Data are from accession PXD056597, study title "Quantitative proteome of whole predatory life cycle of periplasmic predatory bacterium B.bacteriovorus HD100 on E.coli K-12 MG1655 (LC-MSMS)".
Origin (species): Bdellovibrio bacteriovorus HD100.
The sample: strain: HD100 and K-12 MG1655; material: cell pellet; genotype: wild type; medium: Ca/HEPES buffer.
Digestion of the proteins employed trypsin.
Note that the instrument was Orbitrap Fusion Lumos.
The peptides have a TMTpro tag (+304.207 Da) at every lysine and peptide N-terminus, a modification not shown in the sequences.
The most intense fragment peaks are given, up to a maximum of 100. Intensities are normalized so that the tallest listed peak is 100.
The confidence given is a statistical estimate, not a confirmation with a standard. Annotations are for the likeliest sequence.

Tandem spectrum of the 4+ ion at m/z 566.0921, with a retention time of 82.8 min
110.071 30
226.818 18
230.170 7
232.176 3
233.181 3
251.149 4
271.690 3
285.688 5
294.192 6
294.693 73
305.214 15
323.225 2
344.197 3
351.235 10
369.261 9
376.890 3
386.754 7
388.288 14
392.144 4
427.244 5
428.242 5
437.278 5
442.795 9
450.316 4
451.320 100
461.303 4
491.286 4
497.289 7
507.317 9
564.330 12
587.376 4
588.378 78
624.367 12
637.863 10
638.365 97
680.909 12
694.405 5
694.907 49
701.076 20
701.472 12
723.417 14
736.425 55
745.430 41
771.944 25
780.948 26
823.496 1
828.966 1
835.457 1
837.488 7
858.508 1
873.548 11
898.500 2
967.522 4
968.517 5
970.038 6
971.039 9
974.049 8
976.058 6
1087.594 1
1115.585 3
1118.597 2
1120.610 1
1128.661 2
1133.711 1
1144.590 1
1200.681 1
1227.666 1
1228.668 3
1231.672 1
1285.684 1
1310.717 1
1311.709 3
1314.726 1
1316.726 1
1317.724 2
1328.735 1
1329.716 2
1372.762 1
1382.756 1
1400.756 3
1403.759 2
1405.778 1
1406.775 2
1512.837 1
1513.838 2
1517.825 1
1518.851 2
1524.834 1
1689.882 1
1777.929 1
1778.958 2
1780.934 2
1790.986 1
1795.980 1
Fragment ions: 451.320 is y1, 638.365 is b5(2+), 588.378 is y2, 294.693 is y2(2+), 736.425 is b7-18(2+), 694.907 is b6(2+), 745.430 is b7(2+), 110.071 is Imm-H, 780.948 is b8(2+), 771.944 is b8-18(2+), 305.214 is cleaved tag, 873.548 is y5, 351.235 is y3(2+), 442.795 is b2(2+), 507.317 is b3(2+), 369.261 is b1(2+), 837.488 is b9(2+), 386.754 is y4(2+), 437.278 is y5(2+), 392.144 is int(FED), 251.149 is int(LH), 1128.661 is b4, 1524.834 is y10
Peptide matches:
* KFEDFLTALHK [confident, 99%]
Modifications: only the fixed ones | Calculated monoisotopic mass: 2260.3401 Da | Error: -0.4 ppm | Cleavages seen: 10 of 10 | Protein match: Protein-P-II uridylyltransferase (glnD, Q6MLQ2) | Taxon: Bdellovibrio bacteriovorus | Observed mass: 2260.339 Da | Residues the ladder does not order: none